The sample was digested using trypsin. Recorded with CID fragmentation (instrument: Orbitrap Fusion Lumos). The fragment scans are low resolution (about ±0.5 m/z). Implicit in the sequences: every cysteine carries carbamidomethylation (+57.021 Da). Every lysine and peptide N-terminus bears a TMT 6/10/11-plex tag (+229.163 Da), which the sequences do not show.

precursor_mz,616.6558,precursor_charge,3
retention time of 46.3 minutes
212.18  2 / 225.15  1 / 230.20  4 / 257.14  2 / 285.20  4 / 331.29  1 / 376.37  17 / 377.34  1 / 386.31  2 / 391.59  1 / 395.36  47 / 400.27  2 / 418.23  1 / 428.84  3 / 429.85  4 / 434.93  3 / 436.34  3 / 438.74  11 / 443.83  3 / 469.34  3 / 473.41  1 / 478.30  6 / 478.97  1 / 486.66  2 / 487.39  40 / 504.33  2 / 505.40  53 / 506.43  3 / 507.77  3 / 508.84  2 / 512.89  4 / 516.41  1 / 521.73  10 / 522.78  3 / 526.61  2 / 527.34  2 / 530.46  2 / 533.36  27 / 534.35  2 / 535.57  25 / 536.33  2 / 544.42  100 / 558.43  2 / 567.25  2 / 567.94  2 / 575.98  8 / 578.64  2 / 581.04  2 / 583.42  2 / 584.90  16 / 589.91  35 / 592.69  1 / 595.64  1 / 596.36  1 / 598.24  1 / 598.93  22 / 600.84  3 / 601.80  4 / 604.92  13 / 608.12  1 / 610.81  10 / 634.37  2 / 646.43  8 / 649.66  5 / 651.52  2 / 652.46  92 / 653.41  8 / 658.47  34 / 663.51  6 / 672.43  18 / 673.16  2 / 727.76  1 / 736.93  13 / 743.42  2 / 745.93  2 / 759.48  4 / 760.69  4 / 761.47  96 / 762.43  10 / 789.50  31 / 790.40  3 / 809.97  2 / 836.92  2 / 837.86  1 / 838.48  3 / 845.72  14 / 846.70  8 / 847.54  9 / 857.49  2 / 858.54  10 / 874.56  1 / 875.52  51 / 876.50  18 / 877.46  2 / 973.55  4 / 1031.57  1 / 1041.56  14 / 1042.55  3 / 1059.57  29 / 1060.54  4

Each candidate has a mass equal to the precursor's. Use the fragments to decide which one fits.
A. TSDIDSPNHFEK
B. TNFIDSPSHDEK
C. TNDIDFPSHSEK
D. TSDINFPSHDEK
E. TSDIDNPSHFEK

E, sequence TSDIDNPSHFEK.

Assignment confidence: 99%
Labelled peaks: 376.37: y1, 505.40: y2, 652.46: y3, 789.50: y4, 395.36: y4++, 973.55: y6, 544.42: y7++, 601.80: y8++, 658.47: y9++, 759.48: y11++, 533.36: b3, 646.43: b4, 761.47: b5, 875.52: b6, 1059.57: b8, 598.93: b9++, 672.43: b10++, 736.93: b11++, 858.54: y5-H2O, 535.57: y7-H2O++, 1041.56: b8-H2O, 589.91: b9-H2O++, 610.81: prec-H2O+++, 377.34: y1 13C, 506.43: y2 13C, 534.35: b3 13C, 653.41: y3 13C, 762.43: b5 13C, 790.40: y4 13C, 1060.54: b8 13C